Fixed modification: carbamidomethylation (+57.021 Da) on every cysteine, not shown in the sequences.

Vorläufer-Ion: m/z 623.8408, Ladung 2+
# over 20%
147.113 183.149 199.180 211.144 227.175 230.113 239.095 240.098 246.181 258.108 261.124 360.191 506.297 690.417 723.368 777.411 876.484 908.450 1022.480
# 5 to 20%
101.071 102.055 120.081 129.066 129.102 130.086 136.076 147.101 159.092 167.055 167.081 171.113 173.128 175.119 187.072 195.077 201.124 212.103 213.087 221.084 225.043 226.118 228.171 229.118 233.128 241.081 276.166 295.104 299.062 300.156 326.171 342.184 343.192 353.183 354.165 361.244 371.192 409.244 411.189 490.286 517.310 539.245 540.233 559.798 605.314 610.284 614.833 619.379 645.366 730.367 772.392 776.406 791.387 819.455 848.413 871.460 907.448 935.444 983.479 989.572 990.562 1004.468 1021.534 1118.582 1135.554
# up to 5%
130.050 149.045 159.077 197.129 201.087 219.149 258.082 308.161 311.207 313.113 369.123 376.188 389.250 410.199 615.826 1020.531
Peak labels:
147.113,y1
246.181,y2
409.244,y3
506.297,y4
619.379,y5
690.417,y6
819.455,y7
876.484,y8
989.572,y9
258.108,b2
371.192,b3
129.102,y1-H2O
130.086,y1-NH3
228.171,y2-H2O
240.098,b2-H2O
241.081,b2-NH3
353.183,b3-H2O
354.165,b3-NH3
410.199,b4-H2O
411.189,b4-NH3
539.245,b5-H2O
540.233,b5-NH3
610.284,b6-H2O
723.368,b7-H2O
983.479,b9-H2O
101.071,a1
230.113,a2
614.833,precursor-H2O++
300.156,int(ELG)
360.191,int(PYV)
102.055,Imm-E
136.076,Imm-Y
Peptide call: QELGEALPYVK (0.99)
Elemental formula: C57H91N13O18; Calculated monoisotopic mass: 1245.6605 Da; Error: +5.2 ppm; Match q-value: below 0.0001; Neutral mass: 1245.667 Da; Order taken from the database: Q1-E2
Probably mixed in: LLSSGWDETIK, charge 2, m/z 624.83; its peaks: b2 227.175, y3 361.244, y4 490.286, y5 605.314, y7 848.413, y8 935.444, y9 1022.480, y10 1135.554

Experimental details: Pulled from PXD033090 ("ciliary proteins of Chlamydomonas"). Species: Chlamydomonas reinhardtii. Recorded for this sample: strain: 21gr (CC-1690, mt+); genotype: wild type; material: cilia. Proteins were digested with trypsin. Peptides were fragmented with HCD and the spectra were recorded on Q Exactive HF.